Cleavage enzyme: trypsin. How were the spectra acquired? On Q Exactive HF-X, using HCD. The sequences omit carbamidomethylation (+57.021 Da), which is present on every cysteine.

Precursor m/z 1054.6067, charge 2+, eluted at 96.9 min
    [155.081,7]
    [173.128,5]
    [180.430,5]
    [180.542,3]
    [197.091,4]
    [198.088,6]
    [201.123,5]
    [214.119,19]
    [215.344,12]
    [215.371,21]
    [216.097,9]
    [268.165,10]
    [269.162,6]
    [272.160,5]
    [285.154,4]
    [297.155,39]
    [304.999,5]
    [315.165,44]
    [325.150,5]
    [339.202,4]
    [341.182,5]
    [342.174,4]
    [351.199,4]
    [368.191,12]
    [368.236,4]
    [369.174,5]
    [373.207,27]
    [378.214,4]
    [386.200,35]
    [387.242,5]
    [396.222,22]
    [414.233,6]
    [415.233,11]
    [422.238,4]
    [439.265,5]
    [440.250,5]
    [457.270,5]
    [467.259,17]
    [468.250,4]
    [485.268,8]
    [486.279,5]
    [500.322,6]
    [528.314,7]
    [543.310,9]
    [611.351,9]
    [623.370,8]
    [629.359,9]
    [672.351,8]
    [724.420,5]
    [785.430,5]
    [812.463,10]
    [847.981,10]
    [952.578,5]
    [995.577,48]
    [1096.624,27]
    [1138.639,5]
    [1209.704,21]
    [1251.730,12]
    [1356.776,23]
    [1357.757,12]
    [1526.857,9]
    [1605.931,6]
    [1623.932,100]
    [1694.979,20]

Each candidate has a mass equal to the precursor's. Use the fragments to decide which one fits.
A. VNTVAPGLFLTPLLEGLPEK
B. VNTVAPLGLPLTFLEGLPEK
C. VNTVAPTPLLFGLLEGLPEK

A; VNTVAPGLFLTPLLEGLPEK. Matched fragment ions of the b and y series: 17 for A, 14 for B and 13 for C.

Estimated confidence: secure, 99%
Labelled peaks: 373.207: y3 | 543.310: y5 | 672.351: y6 | 785.430: y7 | 995.577: y9 | 1096.624: y10 | 1209.704: y11 | 1356.776: y12 | 1526.857: y14 | 1623.932: y15 | 812.463: y15++ | 1694.979: y16 | 847.981: y16++ | 214.119: b2 | 315.165: b3 | 414.233: b4 | 485.268: b5 | 1605.931: y15-H2O | 197.091: b2-NH3 | 297.155: b3-H2O | 396.222: b4-H2O | 467.259: b5-H2O | 468.250: b5-NH3 | 155.081: int(PG) | 173.128: int(TV-CO) | 198.088: int(NT-H2O) | 201.123: int(TV) | 216.097: int(NT) | 268.165: int(VAP) | 272.160: int(TVA) | 339.202: int(APGL) | 386.200: int(NTVA) | 415.233: int(PGLF) | 528.314: int(PGLFL) | 623.370: int(PLLEGL) | 629.359: int(PGLFLT)